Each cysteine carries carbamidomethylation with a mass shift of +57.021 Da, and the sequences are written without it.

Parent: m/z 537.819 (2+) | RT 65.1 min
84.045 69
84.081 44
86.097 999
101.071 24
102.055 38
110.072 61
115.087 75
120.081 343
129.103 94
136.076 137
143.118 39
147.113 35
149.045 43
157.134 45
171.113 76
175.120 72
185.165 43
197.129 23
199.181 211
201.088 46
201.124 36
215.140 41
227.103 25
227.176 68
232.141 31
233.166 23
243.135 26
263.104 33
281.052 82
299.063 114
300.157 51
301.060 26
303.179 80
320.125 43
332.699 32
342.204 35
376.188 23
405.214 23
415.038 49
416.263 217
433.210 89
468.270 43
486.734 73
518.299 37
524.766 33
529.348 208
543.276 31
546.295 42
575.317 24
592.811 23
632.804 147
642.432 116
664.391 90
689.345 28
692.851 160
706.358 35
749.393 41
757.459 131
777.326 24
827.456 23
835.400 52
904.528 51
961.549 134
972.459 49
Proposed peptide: IGFDLIIAGR
Confidence: 99%
PTMs: none; Matched intensity: 52%; Precursor neutral mass: 1073.623 Da; Order not shown by the fragments: none
Matched peaks: 86.097 (L/I immonium), 120.081 (F immonium), 143.118 (a_2), 171.113 (b_2), 175.120 (y_1), 232.141 (y_2), 263.104 (FD internal), 303.179 (y_3), 320.125 (GFD internal), 342.204 (DLI internal), 376.188 (FDL internal), 416.263 (y_4), 433.210 (b_4), 529.348 (y_5), 546.295 (b_5), 642.432 (y_6), 757.459 (y_7), 904.528 (y_8), 961.549 (y_9)
Looks chimeric with: LLAEVIHEMGLTER [z=3] - 227.176 (b_2), 405.214 (y_3), 518.299 (y_4), 575.317 (y_5), 706.358 (y_6), 835.400 (y_7), 972.459 (y_8)

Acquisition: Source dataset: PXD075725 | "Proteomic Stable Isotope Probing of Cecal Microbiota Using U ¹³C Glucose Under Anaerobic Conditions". Sample details: organism: mouse cecal microbiota; treatment: 100% U-13C glucose labelling; medium: deoxygenated M9 medium with 0.3 g/L sodium thioglycolate; setting: anaerobic incubation. Proteins were proteolysed with trypsin. The fragmentation method was HCD, and the measurements were made on Orbitrap Fusion Lumos.